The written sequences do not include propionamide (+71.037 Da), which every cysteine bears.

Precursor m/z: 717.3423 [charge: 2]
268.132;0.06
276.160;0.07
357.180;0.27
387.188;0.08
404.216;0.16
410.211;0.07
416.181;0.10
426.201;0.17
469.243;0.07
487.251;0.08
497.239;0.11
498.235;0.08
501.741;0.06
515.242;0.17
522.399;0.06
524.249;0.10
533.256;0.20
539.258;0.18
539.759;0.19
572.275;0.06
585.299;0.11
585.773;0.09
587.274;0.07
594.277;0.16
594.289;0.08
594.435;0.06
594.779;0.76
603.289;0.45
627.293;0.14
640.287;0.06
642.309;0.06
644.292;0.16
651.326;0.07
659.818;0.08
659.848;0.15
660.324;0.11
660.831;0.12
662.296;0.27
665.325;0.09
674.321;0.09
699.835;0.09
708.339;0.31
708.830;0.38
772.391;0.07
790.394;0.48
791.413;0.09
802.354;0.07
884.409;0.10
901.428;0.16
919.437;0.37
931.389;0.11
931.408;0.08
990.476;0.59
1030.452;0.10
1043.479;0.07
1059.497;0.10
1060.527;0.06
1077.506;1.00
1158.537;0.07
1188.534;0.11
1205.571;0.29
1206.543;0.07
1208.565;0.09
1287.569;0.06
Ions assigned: 276.160 = y2 +EK; 404.216 = y3 +Q; 533.256 = y4 +E; 662.296 = y5 +E; 790.394 = y6 +K; 919.437 = y7 +E; 990.476 = y8 +A; 1077.506 = y9 +S; 539.258 = y9 2+; 1205.571 = y10 +Q; 603.289 = y10 2+; 659.818 = y11 2+ +L; 357.180 = b3 +DLQ; 515.242 = b5 +SA; 644.292 = b6 +E; 772.391 = b7 +K; 901.428 = b8 +E; 1030.452 = b9 +E; 1158.537 = b10 +Q; 1287.569 = b11 +E; 387.188 = y3-NH3; 1059.497 = y9-H2O; 1188.534 = y10-NH3; 594.277 = y10-H2O 2+; 594.779 = y10-NH3 2+; 651.326 = y11-NH3 2+; 426.201 = b4-H2O; 497.239 = b5-H2O; 884.409 = b8-NH3; 487.251 = a5; 708.339 = p-H2O 2+; 708.830 = p-NH3 2+; 416.181 = int(QSAE); 539.759 = y9 2+ M+1; 660.324 = y11 2+ M+1; 660.831 = y11 2+ M+2
Plausible peptides: {"DLQSAEKEEQEK": "very strong"}
Modifications: none | Share of listed intensity explained: 78% | Bonds covered: 11 of 11 | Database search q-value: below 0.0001 | Protein match: Synaptotagmin-1 (SYT1, P21579) | Protein positions: 262-273 | Measured neutral mass: 1432.670 Da | Residues the ladder does not order: none

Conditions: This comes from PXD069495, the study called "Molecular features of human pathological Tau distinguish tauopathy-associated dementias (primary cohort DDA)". The origin of the sample is Homo sapiens. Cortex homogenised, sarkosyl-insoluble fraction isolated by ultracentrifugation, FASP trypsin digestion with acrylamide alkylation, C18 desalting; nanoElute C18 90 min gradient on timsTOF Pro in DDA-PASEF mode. Sample conditions: material: cerebral cortex; clinical group: Alzheimer disease; extract: sarkosyl-insoluble fraction. The protease used was trypsin. Note that the instrument was timsTOF Pro.